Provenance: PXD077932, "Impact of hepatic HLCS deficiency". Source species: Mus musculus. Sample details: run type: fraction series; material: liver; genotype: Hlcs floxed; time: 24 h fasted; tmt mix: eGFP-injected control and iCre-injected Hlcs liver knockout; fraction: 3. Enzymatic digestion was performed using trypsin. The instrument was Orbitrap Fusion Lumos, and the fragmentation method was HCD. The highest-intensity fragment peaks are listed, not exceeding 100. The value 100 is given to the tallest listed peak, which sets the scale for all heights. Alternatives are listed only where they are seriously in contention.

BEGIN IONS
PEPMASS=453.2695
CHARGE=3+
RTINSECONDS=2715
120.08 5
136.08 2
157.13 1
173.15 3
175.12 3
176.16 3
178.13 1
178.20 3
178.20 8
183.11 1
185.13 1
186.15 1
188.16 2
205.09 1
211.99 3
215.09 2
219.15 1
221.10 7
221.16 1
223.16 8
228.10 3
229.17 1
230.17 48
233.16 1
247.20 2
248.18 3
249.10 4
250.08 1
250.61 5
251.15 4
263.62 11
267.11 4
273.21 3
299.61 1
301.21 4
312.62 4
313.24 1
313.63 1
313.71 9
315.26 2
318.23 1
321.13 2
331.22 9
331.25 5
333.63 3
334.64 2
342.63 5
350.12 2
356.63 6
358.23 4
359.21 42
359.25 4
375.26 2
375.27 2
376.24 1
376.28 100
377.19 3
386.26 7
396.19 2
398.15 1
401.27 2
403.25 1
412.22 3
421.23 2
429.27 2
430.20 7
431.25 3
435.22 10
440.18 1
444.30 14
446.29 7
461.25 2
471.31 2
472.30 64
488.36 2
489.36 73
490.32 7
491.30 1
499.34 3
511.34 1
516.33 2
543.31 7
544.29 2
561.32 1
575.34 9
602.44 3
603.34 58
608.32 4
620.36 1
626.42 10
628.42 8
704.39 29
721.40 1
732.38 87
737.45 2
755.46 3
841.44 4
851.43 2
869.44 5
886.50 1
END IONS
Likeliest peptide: (tmt)-EIMEHIK(tmt) (low); else (tmt)-ELMEHLK(tmt) (low)
Precursor neutral mass: 1356.787 Da
Explained peaks under the best match:
223.16 → internal-HI-28
230.17 → intact tag
249.10 → internal-EH-18
251.15 → internal-HI
267.11 → internal-EH
313.71 → y3(2+)
331.22 → a1
359.21 → b1
359.25 → y1-17
376.28 → y1
398.15 → internal-MEH
435.22 → b5(2+)
444.30 → a2
472.30 → b2
489.36 → y2
575.34 → a3
603.34 → b3
626.42 → y3
704.39 → a4
732.38 → b4
737.45 → y4-18
755.46 → y4
841.44 → a5
851.43 → b5-18
869.44 → b5
886.50 → y5